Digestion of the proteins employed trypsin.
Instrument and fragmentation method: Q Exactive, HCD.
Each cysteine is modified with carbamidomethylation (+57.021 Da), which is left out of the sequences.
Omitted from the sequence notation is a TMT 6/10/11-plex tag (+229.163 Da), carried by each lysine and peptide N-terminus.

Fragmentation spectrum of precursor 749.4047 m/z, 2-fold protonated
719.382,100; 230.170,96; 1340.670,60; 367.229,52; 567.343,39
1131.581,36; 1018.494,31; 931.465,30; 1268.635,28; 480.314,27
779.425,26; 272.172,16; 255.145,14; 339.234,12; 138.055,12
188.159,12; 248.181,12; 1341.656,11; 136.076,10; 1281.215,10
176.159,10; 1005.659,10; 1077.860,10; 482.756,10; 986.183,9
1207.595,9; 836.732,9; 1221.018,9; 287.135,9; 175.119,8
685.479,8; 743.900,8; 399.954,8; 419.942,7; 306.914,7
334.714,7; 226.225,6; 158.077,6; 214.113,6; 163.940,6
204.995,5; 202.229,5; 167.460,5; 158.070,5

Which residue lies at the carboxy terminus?
Arginine (R).

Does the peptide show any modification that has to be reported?
None.

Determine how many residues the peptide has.
The peptide is 11 residues long.

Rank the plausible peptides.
{"HLSPDGQYVPR": 0.99}

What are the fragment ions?
175.119  y1
272.172  y2
719.382  y6
931.465  y8
1018.494  y9
1131.581  y10
367.229  b1
480.314  b2
567.343  b3
779.425  b5
482.756  b7++
255.145  y2-NH3
339.234  a1
136.076  imm(Y)
230.170  whole tag

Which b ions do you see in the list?
b1, b2, b3, b5 and b7.

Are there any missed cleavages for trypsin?
It has none.